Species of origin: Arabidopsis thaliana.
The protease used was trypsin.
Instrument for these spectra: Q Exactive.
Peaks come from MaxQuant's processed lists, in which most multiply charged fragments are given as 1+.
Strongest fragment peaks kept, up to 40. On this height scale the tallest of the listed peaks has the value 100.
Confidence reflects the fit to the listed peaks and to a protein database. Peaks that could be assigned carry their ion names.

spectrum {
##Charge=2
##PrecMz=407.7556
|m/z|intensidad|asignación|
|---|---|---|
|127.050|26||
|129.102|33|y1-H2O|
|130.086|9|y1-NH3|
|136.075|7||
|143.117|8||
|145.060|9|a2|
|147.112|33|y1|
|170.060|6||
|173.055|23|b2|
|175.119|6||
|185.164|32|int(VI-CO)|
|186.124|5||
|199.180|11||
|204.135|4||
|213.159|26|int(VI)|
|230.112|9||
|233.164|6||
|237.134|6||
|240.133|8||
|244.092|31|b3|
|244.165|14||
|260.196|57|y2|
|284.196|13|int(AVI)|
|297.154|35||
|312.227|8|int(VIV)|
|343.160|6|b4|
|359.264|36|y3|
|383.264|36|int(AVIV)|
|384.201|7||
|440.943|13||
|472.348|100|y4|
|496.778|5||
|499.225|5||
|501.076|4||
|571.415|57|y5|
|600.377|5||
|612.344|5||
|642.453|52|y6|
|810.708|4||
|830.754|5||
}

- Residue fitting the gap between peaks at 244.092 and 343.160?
  The gap is 99.068, which matches valine (V), residue mass 99.068.

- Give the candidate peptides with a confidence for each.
  GDAVIVIK [0.99]

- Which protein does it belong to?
  Putative transcription elongation factor SPT5 homolog 1 (At4g08350, Q9STN3), residues 429 to 436 (not unique: other genes encoding it, 4).

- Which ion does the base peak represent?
  The ion y4 accounts for m/z 472.348: the last 4 residues (IVIK), charge 1+.

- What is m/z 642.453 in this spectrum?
  The peak at m/z 642.453 comes from y6, that is, the last 6 residues (AVIVIK), charge 1+.